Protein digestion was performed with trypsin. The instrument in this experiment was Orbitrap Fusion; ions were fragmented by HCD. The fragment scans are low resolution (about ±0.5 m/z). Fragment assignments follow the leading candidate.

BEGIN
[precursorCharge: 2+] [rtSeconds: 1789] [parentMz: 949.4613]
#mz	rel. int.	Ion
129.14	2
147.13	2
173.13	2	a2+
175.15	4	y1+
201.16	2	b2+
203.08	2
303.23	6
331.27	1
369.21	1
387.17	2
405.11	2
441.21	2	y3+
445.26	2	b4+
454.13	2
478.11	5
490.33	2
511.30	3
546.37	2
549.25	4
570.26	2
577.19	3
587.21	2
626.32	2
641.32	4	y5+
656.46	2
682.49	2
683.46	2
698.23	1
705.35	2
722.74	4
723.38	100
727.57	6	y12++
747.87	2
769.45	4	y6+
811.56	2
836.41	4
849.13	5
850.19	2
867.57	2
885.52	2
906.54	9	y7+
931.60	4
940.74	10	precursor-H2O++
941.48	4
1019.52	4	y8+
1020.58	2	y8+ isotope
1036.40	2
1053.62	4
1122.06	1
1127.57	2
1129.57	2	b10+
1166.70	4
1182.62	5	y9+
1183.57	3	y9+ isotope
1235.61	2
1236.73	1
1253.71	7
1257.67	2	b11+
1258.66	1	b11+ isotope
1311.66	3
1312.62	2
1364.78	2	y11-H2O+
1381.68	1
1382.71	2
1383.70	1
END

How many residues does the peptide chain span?
The peptide has 16 residues.

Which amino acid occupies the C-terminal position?
Residue: arginine (R).

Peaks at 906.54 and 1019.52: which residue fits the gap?
The residue matching the gap of 112.98 is leucine or isoleucine (L/I), residue mass 113.08.

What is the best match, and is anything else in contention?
{"SLEDAAEYIHKAEHER": "90%"}

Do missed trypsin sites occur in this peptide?
It contains 1, located after K11.